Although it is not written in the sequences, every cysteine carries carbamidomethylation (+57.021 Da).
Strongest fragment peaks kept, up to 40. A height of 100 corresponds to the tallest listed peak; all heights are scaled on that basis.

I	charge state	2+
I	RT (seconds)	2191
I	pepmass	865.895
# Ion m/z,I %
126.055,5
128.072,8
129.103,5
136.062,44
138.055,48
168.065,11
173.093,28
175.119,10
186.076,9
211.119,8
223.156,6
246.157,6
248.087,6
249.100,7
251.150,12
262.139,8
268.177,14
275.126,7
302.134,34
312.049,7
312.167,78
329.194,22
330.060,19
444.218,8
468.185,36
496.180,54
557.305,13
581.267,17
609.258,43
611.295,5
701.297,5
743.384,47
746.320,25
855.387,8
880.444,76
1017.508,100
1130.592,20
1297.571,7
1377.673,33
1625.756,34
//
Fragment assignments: 175.12 y1 +R, 246.16 y2 +A, 496.18 b4, 609.26 b5 +L, 746.32 b6 +H, 1297.57 b10, 468.19 a4, 581.27 a5
Sequence: DDQHLHHWLDMGAR (0.90)
Chemical formula: C74H107N25O22S | Theoretical neutral mass: 1729.7743 Da | Share of listed intensity explained: 21% | Bonds covered: 6 of 13 | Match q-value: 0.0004 | Observed mass: 1729.775 Da

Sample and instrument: Enzymatic digestion was performed using trypsin.